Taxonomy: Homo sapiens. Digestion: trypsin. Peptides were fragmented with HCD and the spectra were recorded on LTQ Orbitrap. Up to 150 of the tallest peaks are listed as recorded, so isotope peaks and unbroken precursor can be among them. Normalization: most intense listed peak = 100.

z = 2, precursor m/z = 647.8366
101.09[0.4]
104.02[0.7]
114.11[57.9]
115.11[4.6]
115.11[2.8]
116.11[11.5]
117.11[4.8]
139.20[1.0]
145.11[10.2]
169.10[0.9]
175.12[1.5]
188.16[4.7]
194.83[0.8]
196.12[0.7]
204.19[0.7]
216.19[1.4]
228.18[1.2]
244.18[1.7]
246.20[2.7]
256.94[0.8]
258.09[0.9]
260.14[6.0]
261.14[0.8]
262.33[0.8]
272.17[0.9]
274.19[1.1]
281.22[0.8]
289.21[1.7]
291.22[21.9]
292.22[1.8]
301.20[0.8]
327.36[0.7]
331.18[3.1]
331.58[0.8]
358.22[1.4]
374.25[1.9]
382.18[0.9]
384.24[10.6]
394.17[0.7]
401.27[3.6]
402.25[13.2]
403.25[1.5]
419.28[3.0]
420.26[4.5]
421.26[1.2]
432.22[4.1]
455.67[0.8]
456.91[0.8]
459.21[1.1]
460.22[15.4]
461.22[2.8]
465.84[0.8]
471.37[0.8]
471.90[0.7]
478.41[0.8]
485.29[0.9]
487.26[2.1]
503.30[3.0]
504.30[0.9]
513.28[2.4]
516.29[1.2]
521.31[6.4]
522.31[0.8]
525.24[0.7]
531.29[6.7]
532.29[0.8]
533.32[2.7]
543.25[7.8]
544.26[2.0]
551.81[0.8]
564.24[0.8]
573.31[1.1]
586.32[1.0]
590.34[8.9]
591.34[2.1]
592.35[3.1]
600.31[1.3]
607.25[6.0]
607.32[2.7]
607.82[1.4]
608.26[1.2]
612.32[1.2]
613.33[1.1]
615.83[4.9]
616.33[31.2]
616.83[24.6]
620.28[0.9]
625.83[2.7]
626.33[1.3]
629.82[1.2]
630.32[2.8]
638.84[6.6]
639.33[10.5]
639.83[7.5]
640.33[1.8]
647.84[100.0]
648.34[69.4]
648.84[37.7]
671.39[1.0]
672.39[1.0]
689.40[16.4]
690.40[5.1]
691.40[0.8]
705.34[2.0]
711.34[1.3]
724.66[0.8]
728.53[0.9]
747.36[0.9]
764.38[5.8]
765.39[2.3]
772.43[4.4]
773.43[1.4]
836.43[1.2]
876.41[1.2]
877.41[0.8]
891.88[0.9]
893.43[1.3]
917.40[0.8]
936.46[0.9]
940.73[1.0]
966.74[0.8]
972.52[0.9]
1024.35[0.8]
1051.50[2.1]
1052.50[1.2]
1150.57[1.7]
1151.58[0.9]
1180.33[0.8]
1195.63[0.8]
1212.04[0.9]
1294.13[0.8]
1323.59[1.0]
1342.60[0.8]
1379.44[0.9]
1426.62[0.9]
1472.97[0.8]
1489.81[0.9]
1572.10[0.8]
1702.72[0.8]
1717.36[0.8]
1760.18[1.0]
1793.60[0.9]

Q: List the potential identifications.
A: [iTRAQ4plex]-VGTEC[Propionamide]GNQK[iTRAQ4plex] - probable, 90%

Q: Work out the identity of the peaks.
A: 647.84 is precursor++, 648.34 is precursor++ isotope, 114.11 is tag reporter, 648.84 is precursor++ 2nd isotope, 291.22 is y1, 402.25 is b3, 116.11 is tag reporter, 384.24 is b3-H2O, 639.33 is precursor-NH3++, 590.34 is y4, 639.83 is precursor-NH3++ isotope, 531.29 is b4, 638.84 is precursor-H2O++, 764.38 is y5, 117.11 is tag reporter, 115.11 is tag reporter, 401.27 is y2-H2O, 503.30 is a4, 419.28 is y2, 115.11 is tag reporter, 533.32 is y3, 513.28 is b4-H2O, 765.39 is y5 isotope, 591.34 is y4 isotope, 1051.50 is y8, 705.34 is b5, 374.25 is a3, 292.22 is y1 isotope, 640.33 is precursor-NH3++ 2nd isotope, 244.18 is b1, 403.25 is b3 isotope, 216.19 is a1, 893.43 is y6, 1052.50 is y8 isotope, 876.41 is b7, 516.29 is y3-NH3, 274.19 is y1-NH3, 573.31 is y4-NH3, 504.30 is a4 isotope, 747.36 is y5-NH3, 301.20 is b2, 877.41 is b7 isotope, 532.29 is b4 isotope

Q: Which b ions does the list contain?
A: b1, b2, b3, b4, b5 and b7.